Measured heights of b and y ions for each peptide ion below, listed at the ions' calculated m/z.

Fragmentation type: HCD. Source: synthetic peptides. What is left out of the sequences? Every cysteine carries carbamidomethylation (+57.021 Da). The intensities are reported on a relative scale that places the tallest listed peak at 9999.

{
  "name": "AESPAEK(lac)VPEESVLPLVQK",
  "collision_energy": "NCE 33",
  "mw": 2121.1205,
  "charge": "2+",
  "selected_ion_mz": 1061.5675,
  "ms2": [[147.113, 310, "y1"], [201.087, 640, "b2"], [275.171, 897, "y2"], [288.119, 518, "b3"], [374.240, 992, "y3"], [385.172, 945, "b4"], [456.209, 432, "b5"], [487.324, 216, "y4"], [584.377, 9081, "y5"], [585.251, 597, "b6"], [619.853, 107, "y11^2+"], [697.461, 2014, "y6"], [785.368, 1830, "b7"], [796.529, 277, "y7"], [883.561, 632, "y8"], [884.436, 1307, "b8"], [1012.604, 497, "y9"], [1141.646, 296, "y10"], [1238.699, 9999, "y11"], [1337.767, 1710, "y12"], [1537.884, 514, "y13"]]
}

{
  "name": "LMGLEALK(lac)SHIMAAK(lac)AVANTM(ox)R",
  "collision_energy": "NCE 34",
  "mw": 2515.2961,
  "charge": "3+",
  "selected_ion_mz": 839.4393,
  "ms2": [[175.119, 3152, "y1"], [245.132, 5668, "b2"], [302.153, 9999, "b3"], [415.237, 520, "b4"], [423.202, 483, "y3"], [537.245, 1557, "y4"], [544.280, 4013, "b5"], [608.282, 3486, "y5"], [615.317, 790, "b6"], [707.350, 2837, "y6"], [728.401, 356, "b7"], [751.384, 545, "y13^2+"], [778.388, 5146, "y7"], [794.900, 835, "y14^2+"], [894.958, 1138, "y15^2+"], [951.500, 1457, "y16^2+"], [955.018, 1027, "b17^2+"], [978.504, 2551, "y8"], [987.019, 1626, "y17^2+"], [1049.541, 1847, "y9"], [1051.540, 2035, "y18^2+"], [1120.578, 2585, "y10"], [1136.593, 2339, "y20^2+"], [1152.608, 1817, "b10"], [1251.618, 3864, "y11"], [1265.692, 1023, "b11"], [1364.703, 1675, "y12"], [1396.733, 806, "b12"], [1501.761, 934, "y13"], [1538.807, 580, "b14"], [1588.793, 1235, "y14"]]
}

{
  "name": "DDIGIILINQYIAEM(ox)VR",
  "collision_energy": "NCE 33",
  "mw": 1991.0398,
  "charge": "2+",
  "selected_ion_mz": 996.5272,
  "ms2": [[175.119, 1769, "y1"], [231.061, 922, "b2"], [274.187, 711, "y2"], [344.145, 2656, "b3"], [401.167, 9999, "b4"], [421.223, 994, "y3"], [514.251, 6742, "b5"], [550.265, 1345, "y4"], [621.302, 2358, "y5"], [627.335, 4392, "b6"], [734.387, 1774, "y6"], [740.419, 1761, "b7"], [897.450, 1871, "y7"], [1025.508, 1427, "y8"], [1139.551, 6406, "y9"], [1252.635, 3869, "y10"], [1365.719, 4462, "y11"], [1478.804, 3645, "y12"], [1648.909, 288, "y14"]]
}

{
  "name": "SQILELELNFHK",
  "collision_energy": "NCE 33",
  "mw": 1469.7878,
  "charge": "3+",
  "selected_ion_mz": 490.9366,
  "ms2": [[147.113, 5493, "y1"], [216.098, 9999, "b2"], [284.172, 3838, "y2"], [329.182, 1747, "b3"], [431.240, 1792, "y3"], [442.266, 715, "b4"], [450.751, 1501, "y7^2+"], [545.283, 3344, "y4"], [658.367, 4155, "y5"], [787.410, 3266, "y6"], [900.494, 4362, "y7"], [1029.536, 3430, "y8"], [1142.620, 1256, "y9"]]
}

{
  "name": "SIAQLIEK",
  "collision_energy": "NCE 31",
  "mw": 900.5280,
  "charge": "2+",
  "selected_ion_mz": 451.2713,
  "ms2": [[147.113, 1568, "y1"], [201.123, 9999, "b2"], [272.160, 363, "b3"], [276.155, 975, "y2"], [315.695, 10, "y5^2+"], [351.213, 109, "y6^2+"], [389.239, 1035, "y3"], [400.219, 183, "b4"], [407.755, 126, "y7^2+"], [502.324, 1059, "y4"], [513.303, 63, "b5"], [626.387, 10, "b6"], [630.382, 741, "y5"], [701.419, 7045, "y6"], [814.503, 44, "y7"]]
}

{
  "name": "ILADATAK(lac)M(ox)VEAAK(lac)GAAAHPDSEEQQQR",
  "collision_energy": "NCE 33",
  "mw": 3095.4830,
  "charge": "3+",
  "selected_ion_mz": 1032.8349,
  "ms2": [[175.119, 1675, "y1"], [227.175, 2737, "b2"], [298.213, 448, "b3"], [303.178, 312, "y2"], [413.239, 1003, "b4"], [431.236, 209, "y3"], [484.277, 380, "b5"], [559.295, 568, "y4"], [585.324, 263, "b6"], [627.279, 331, "y10^2+"], [688.337, 716, "y5"], [698.316, 309, "y12^2+"], [733.835, 282, "y13^2+"], [762.345, 1142, "y14^2+"], [817.380, 163, "y6"], [851.440, 275, "b16^2+"], [856.477, 248, "b8"], [862.403, 1071, "y15^2+"], [897.922, 772, "y16^2+"], [904.412, 2309, "y7"], [933.440, 1929, "y17^2+"], [997.962, 2142, "y18^2+"], [1019.439, 586, "y8"], [1047.496, 1968, "y19^2+"], [1116.492, 9999, "y9"], [1121.014, 1626, "y20^2+"], [1221.072, 1804, "y21^2+"], [1253.551, 2893, "y10"], [1256.590, 1379, "y22^2+"], [1307.114, 1001, "y23^2+"], [1324.588, 1452, "y11"], [1342.633, 425, "y24^2+"], [1395.625, 1417, "y12"], [1397.664, 226, "b26^2+"], [1400.146, 220, "y25^2+"], [1435.665, 472, "y26^2+"], [1461.693, 170, "b27^2+"], [1466.662, 453, "y13"], [1523.683, 1861, "y14"], [1723.799, 606, "y15"], [1794.837, 511, "y16"], [1865.874, 269, "y17"]]
}

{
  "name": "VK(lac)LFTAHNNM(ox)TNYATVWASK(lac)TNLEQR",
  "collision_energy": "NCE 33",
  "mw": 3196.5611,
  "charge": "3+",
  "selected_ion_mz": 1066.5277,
  "ms2": [[175.119, 6103, "y1"], [300.192, 2722, "b2"], [760.395, 3506, "y6"], [1047.543, 4758, "y8"], [1118.580, 8046, "y9"], [1304.659, 9999, "y10"]]
}

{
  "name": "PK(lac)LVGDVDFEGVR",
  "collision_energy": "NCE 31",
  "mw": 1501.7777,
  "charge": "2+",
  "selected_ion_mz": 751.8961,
  "ms2": [[175.119, 1432, "y1"], [274.187, 85, "y2"], [298.176, 9999, "b2"], [331.209, 1368, "y3"], [411.260, 6186, "b3"], [460.251, 347, "y4"], [510.329, 1763, "b4"], [546.770, 96, "y10^2+"], [567.350, 187, "b5"], [607.320, 2486, "y5"], [615.306, 77, "b11^2+"], [682.377, 388, "b6"], [703.370, 187, "y12^2+"], [722.347, 835, "y6"], [781.445, 86, "b7"], [821.415, 2215, "y7"], [896.472, 215, "b8"], [936.442, 1146, "y8"], [993.464, 5859, "y9"], [1092.532, 5654, "y10"], [1172.583, 72, "b10"], [1205.616, 6030, "y11"], [1328.673, 91, "b12"], [1405.732, 893, "y12"]]
}

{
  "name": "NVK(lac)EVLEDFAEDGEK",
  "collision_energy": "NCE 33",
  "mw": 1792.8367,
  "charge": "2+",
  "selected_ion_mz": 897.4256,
  "ms2": [[147.113, 1857, "y1"], [214.119, 2951, "b2"], [333.177, 5507, "y3"], [414.235, 9813, "b3"], [448.204, 5082, "y4"], [543.277, 4628, "b4"], [577.246, 3689, "y5"], [642.346, 1460, "b5"], [648.284, 4043, "y6"], [795.352, 5463, "y7"], [910.379, 5151, "y8"], [1039.422, 7236, "y9"], [1152.505, 9999, "y10"], [1251.574, 7538, "y11"], [1346.647, 3452, "b11"], [1380.617, 6142, "y12"], [1580.733, 2934, "y13"]]
}

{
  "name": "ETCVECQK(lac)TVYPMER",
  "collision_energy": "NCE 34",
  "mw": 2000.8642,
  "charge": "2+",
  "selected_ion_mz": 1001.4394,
  "ms2": [[175.119, 2629, "y1"], [231.098, 231, "b2"], [304.162, 424, "y2"], [435.202, 247, "y3"], [532.255, 9999, "y4"], [695.318, 5307, "y5"], [794.387, 1455, "y6"], [895.434, 2849, "y7"], [1095.550, 1531, "y8"], [1223.609, 909, "y9"]]
}

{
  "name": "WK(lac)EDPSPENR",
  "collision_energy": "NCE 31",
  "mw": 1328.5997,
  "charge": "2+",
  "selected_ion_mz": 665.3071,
  "ms2": [[175.119, 958, "y1"], [289.162, 889, "y2"], [350.175, 295, "y6^2+"], [387.203, 2651, "b2"], [408.182, 12, "b6^2+"], [418.204, 179, "y3"], [515.257, 1348, "y4"], [516.245, 715, "b3"], [572.267, 442, "y9^2+"], [578.251, 6, "b9^2+"], [602.289, 562, "y5"], [631.272, 471, "b4"], [699.342, 9999, "y6"], [728.325, 57, "b5"], [814.369, 1359, "y7"], [815.357, 436, "b6"], [943.412, 3803, "y8"], [1143.528, 707, "y9"]]
}

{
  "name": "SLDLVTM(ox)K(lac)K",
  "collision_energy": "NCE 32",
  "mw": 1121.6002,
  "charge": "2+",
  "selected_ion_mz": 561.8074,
  "ms2": [[147.113, 1531, "y1"], [201.123, 9989, "b2"], [298.160, 388, "y4^2+"], [316.150, 9999, "b3"], [347.229, 2346, "y2"], [347.694, 172, "y5^2+"], [404.236, 268, "y6^2+"], [429.234, 2304, "b4"], [461.749, 17, "y7^2+"], [494.264, 1822, "y3"], [518.291, 513, "y8^2+"], [528.303, 474, "b5"], [595.312, 7841, "y4"], [629.350, 75, "b6"], [694.380, 5927, "y5"], [776.386, 164, "b7"], [807.464, 2346, "y6"], [922.491, 7343, "y7"], [1035.575, 18, "y8"]]
}

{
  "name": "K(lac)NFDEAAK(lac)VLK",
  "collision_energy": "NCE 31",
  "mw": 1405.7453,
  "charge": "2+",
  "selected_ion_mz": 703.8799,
  "ms2": [[147.113, 6645, "y1"], [260.197, 2391, "y2"], [315.166, 9999, "b2"], [359.265, 1443, "y3"], [462.235, 1931, "b3"], [559.381, 1216, "y4"], [574.285, 416, "b9^2+"], [577.262, 543, "b4"], [603.822, 181, "y10^2+"], [630.419, 2126, "y5"], [701.456, 2313, "y6"], [830.498, 1483, "y7"], [848.378, 1119, "b7"], [945.525, 4392, "y8"], [1048.495, 323, "b8"], [1092.594, 6752, "y9"], [1147.563, 358, "b9"], [1206.636, 2986, "y10"]]
}